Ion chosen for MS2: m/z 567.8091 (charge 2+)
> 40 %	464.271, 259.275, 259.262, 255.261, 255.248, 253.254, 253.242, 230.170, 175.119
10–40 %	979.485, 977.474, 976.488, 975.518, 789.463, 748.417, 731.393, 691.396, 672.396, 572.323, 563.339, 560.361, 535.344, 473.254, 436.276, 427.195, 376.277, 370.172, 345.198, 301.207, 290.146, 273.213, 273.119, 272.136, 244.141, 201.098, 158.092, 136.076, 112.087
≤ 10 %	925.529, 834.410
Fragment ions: immonium R-NH3 112.09 | immonium Y 136.08 | y1-NH3 158.09 | y1 175.12 | whole tag 230.17 | y2-H2O 272.14 | y2-NH3 273.12 | a1 273.21 | y2 290.15 | b1 301.21 | y3-NH3 370.17 | y4-NH3 427.20 | a2 436.28 | b2 464.27 | a3 535.34 | b3 563.34 | b4 691.40 | b5-NH3 731.39 | b5 748.42 | y7 834.41
Suggested sequence: [TMT6plex]-AYVQGPN[Deamidated]R
Certainty: 98%
Also possible: none
Modified residues: a TMT 6/10/11-plex tag on the N-terminus and deamidation on N7 | Backbone bonds with an ion: 7 of 7 | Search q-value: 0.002 | Observed mass: 1133.604 Da | Residues the ladder does not order: none

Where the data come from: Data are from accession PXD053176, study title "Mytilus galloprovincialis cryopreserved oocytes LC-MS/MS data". The sample originates from Mytilus galloprovincialis. Sample details: material: oocytes; multiplexed conditions: seawater control, DMSO 1.5 M, ethylene glycol 1.5 M, each cryoprotectant with flash freezing or monitored slow freezing; fraction: 2. Digested with trypsin. Acquisition was done on LTQ Orbitrap Elite.